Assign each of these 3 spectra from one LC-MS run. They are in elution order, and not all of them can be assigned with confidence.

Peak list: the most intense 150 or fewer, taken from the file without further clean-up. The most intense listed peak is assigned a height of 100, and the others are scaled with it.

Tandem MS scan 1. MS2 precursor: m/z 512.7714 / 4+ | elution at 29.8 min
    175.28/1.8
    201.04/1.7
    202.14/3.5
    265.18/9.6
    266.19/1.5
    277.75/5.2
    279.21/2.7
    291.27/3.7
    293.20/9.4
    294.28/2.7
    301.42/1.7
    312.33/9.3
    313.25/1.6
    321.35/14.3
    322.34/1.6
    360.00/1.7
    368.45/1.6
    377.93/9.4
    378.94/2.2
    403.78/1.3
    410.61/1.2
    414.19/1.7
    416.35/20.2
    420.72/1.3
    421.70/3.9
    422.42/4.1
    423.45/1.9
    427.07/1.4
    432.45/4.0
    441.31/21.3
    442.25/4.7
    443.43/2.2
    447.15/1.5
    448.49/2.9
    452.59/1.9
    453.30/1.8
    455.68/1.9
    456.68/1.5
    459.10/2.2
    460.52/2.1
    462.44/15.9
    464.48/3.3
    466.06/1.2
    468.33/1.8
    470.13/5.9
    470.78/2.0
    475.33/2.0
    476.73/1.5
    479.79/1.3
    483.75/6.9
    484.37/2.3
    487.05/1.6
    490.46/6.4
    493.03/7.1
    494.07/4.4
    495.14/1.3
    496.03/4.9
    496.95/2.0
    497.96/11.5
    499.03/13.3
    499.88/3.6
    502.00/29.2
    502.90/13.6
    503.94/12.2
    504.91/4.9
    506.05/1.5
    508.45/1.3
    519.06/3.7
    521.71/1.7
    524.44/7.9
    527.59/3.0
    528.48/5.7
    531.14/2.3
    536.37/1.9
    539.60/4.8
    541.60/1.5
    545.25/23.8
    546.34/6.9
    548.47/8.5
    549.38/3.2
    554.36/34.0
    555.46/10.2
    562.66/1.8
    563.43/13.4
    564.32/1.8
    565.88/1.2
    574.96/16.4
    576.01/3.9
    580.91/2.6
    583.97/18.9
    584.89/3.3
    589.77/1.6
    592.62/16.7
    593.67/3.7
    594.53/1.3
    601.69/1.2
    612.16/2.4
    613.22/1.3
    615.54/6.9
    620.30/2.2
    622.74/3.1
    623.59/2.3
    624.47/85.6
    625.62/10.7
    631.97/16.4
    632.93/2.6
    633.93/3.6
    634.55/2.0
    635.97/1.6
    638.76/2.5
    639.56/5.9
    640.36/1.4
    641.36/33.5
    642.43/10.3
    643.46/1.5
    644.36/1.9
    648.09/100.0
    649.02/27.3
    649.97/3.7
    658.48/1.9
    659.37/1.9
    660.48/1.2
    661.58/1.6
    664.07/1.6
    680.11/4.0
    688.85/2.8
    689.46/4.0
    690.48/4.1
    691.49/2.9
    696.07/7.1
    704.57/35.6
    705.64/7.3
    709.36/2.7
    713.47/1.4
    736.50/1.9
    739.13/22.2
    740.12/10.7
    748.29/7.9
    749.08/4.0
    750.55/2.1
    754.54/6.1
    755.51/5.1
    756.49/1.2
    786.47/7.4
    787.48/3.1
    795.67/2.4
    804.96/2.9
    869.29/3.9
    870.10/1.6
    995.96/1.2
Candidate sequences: {"RVSSDLQHATAQLSLEHR": "very strong, 99%"}
Precursor mass error: +0.3 ppm
Bonds covered: 11 of 17
Species: Homo sapiens
Stretches of unproven order: R1-D5, L6-Q7, H17-R18
Fragment annotation: 312.33 -> y2; 441.31 -> y3; 554.36 -> y4; 641.36 -> y5; 321.35 -> y5(2+); 754.54 -> y6; 377.93 -> y6(2+); 563.43 -> y10(2+); 631.97 -> y11(2+); 502.00 -> y13(3+); 545.25 -> b5; 786.47 -> b7; 462.44 -> b8(2+); 497.96 -> b9(2+); 548.47 -> b10(2+); 583.97 -> b11(2+); 648.09 -> b12(2+); 704.57 -> b13(2+); 499.03 -> b14(3+); 574.96 -> b11-18(2+); 739.13 -> b14-18(2+); 442.25 -> y3+i; 546.34 -> b5+i; 555.46 -> y4+i; 642.43 -> y5+i; 787.48 -> b7+i

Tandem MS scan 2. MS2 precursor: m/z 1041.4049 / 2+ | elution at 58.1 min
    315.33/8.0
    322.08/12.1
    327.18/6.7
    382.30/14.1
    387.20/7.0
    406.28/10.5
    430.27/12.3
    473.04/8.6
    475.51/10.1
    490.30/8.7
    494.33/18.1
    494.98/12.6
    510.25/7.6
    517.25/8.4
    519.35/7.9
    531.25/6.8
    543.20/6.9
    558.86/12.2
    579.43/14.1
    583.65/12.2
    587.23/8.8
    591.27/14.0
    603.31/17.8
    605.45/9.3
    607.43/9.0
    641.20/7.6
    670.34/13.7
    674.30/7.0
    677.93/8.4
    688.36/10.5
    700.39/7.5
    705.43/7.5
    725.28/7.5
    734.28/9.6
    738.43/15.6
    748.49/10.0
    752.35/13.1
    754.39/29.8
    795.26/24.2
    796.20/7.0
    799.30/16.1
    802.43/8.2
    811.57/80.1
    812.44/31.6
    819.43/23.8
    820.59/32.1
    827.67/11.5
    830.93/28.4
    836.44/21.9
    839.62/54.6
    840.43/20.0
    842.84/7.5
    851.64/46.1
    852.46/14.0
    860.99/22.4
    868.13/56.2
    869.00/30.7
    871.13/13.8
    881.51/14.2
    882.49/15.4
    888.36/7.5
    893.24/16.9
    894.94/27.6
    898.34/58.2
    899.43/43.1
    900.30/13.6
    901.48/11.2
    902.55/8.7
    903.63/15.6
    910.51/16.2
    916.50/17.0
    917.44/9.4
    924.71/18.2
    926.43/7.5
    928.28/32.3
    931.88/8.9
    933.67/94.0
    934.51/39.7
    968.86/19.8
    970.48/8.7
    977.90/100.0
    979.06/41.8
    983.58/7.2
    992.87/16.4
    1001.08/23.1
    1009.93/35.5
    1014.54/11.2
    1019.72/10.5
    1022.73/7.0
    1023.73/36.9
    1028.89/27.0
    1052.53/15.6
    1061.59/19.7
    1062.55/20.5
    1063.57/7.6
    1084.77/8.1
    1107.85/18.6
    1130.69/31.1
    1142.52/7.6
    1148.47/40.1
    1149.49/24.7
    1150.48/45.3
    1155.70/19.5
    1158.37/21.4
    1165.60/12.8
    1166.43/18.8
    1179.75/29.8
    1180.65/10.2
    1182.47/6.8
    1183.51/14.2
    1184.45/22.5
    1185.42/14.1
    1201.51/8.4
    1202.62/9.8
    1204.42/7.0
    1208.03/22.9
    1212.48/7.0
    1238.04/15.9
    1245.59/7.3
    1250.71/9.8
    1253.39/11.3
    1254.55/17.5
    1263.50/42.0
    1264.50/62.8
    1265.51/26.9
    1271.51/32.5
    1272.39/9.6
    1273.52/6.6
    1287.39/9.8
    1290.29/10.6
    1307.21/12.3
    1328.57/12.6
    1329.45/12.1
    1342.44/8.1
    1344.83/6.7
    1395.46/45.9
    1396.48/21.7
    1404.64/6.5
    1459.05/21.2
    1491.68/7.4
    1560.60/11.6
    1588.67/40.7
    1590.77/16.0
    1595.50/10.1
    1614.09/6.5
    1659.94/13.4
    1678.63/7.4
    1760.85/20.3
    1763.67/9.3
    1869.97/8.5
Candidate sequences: {"SEMGPWMDSYSGPYGDM[Oxidation]R": "very strong, 99%"}
Precursor mass error: -0.6 ppm
Bonds covered: 12 of 17
Species: Homo sapiens
Stretches of unproven order: S1-E2, P5-W6, P13-Y14, G15-D16, M17-R18
Fragment annotation: 322.08 -> y2; 494.33 -> y4; 754.39 -> y6; 811.57 -> y7; 898.34 -> y8; 1061.59 -> y9; 531.25 -> y9(2+); 1148.47 -> y10; 1263.50 -> y11; 839.62 -> y14(2+); 868.13 -> y15(2+); 933.67 -> y16(2+); 688.36 -> b6; 819.43 -> b7; 1184.45 -> b10; 1271.51 -> b11; 1328.57 -> b12; 1588.67 -> b14; 1245.59 -> y11-18; 387.20 -> b4-18; 670.34 -> b6-18; 1166.43 -> b10-18; 1253.39 -> b11-18; 812.44 -> y7+i; 899.43 -> y8+i; 1149.49 -> y10+i; 1185.42 -> b10+i; 1272.39 -> b11+i; 1329.45 -> b12+i

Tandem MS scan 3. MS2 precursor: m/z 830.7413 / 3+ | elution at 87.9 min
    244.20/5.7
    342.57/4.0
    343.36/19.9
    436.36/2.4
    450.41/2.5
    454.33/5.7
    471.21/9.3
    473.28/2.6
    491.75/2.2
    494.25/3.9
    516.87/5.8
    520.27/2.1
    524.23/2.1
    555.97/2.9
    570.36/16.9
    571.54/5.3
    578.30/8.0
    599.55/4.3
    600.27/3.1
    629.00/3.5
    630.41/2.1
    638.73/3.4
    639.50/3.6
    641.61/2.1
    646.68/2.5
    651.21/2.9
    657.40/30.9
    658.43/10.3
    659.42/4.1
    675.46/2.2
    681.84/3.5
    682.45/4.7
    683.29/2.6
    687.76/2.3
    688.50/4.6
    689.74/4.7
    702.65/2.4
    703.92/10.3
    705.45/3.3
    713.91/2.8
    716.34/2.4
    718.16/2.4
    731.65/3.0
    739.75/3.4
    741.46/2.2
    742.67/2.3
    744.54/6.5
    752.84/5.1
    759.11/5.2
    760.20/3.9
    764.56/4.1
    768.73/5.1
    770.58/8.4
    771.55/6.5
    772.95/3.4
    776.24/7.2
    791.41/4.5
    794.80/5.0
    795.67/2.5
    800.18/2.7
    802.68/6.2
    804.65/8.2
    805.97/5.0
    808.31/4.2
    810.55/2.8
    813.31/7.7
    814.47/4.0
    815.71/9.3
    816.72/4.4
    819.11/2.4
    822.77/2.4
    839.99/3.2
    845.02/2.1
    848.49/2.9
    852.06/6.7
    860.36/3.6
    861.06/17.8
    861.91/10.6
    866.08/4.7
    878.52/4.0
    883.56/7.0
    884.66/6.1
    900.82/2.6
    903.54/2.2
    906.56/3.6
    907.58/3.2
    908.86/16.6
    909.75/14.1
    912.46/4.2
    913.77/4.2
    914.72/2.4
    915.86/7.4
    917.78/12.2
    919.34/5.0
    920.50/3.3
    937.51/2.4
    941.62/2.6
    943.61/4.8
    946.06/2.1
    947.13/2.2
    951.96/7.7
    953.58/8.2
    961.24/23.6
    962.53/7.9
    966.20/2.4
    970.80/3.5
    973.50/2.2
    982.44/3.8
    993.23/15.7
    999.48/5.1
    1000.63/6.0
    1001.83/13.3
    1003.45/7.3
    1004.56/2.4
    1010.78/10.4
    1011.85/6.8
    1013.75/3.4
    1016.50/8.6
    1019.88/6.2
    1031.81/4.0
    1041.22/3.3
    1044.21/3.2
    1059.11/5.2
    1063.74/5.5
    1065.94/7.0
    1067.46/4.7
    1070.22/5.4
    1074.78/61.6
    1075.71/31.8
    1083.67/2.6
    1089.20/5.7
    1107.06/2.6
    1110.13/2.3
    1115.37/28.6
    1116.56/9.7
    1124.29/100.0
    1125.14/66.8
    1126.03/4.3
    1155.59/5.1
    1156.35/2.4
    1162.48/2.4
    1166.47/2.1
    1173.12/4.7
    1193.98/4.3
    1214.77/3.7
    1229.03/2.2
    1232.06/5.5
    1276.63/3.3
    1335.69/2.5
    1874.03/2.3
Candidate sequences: {"SHM[Oxidation]VSVDFPEMMAEIISVQVPK": "weak, 45%", "SHMVSVDFPEM[Oxidation]MAEIISVQVPK": "weak, 45%"}
Species: Homo sapiens
Fragment annotation (top candidate): 244.20 -> y2; 343.36 -> y3; 570.36 -> y5; 770.58 -> y7; 883.56 -> y8; 1083.67 -> y10; 1214.77 -> y11; 919.34 -> b8; 1016.50 -> b9; 1276.63 -> b11; 804.65 -> b14(2+); 861.06 -> b15(2+); 961.24 -> b17(2+); 1074.78 -> b19(2+); 1124.29 -> b20(2+); 471.21 -> b4 or y4; 657.40 -> y6 or b6; 917.78 -> y16(2+) or b16(2+); 1010.78 -> y18(2+) or b18(2+); 571.54 -> y5+i; 920.50 -> b8+i

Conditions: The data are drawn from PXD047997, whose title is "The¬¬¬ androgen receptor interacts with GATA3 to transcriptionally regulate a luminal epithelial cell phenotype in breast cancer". The sample was taken from Homo sapiens. Conditions of this sample: material: breast cancer cell line chromatin; extract: chromatin immunoprecipitation (RIME). The protease here was trypsin. MS2 spectra: CID, acquired on LTQ Orbitrap Velos. Fragment m/z values are accurate only to about 0.5.